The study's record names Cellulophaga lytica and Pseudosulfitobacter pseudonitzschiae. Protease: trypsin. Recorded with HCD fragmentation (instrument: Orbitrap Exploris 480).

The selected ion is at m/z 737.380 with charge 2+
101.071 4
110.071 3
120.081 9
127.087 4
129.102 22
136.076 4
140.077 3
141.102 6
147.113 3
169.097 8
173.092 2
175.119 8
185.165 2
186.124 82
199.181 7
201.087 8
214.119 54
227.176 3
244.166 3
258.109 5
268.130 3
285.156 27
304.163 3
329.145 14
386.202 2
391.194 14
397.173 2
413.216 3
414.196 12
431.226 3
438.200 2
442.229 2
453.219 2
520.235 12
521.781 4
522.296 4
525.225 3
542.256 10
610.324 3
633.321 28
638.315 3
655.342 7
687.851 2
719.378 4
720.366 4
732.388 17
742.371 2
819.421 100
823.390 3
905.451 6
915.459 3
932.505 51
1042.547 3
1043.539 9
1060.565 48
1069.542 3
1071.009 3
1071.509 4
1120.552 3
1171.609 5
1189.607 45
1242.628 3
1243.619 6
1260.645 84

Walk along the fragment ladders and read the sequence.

The precursor's neutral mass is 1472.745 Da, given m/z 737.380 and charge 2+.

The y-ion series, read from the C-terminus, with a start of 19.018 (water plus a proton):
y1 175.119: +156.101 = R
y2 304.163: +129.044 = E
y3 391.194: +87.031 = S
y4 520.235: +129.041 = E
y5 633.321: +113.086 = L/I
y6 732.388: +99.067 = V
y7 819.421: +87.033 = S
y8 932.505: +113.084 = L/I
y9 1060.565: +128.060 = Q
y10 1189.607: +129.042 = E
y11 1260.645: +71.038 = A
Step from the final y ion to the whole peptide (MH+): 213.11 = tentatively G + R, or N + V, order unknown

b ions, from the N-terminus, starting at a proton (1.007):
b2 214.119: +213.112 = tentatively G + R, or N + V, order unknown
b3 285.156: +71.037 = A
b4 414.196: +129.040 = E
b5 542.256: +128.060 = Q
b6 655.342: +113.086 = L/I
b7 742.371: +87.029 = S

Reading, N- to C-terminus: (213.112 Da)AEQLSVLESER (unresolved stretches are given as masses). Read L as L or I.

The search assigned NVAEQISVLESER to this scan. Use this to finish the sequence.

213.112: NV, 213.111 by calculation
Total: 1472.747 Da calculated, 1472.745 Da from the precursor.

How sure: confident, 99%
Peak annotations:
* 101.07 = Imm-Q
* 173.09 = AE-CO internal
* 175.12 = y1
* 186.12 = a2
* 201.09 = AE internal
* 214.12 = b2
* 258.11 = EQ internal
* 268.13 = b3-NH3
* 285.16 = b3
* 304.16 = y2
* 329.15 = AEQ internal
* 386.20 = a4
* 391.19 = y3
* 397.17 = b4-NH3
* 414.20 = b4
* 442.23 = AEQI internal
* 520.24 = y4
* 521.78 = y9-H2O 2+
* 525.23 = b5-NH3
* 542.26 = b5
* 633.32 = y5
* 638.32 = b6-NH3
* 655.34 = b6
* 732.39 = y6
* 742.37 = b7
* 819.42 = y7
* 932.51 = y8
* 1042.55 = y9-H2O
* 1043.54 = y9-NH3
* 1060.57 = y9
* 1189.61 = y10
* 1242.63 = y11-H2O
* 1243.62 = y11-NH3
* 1260.65 = y11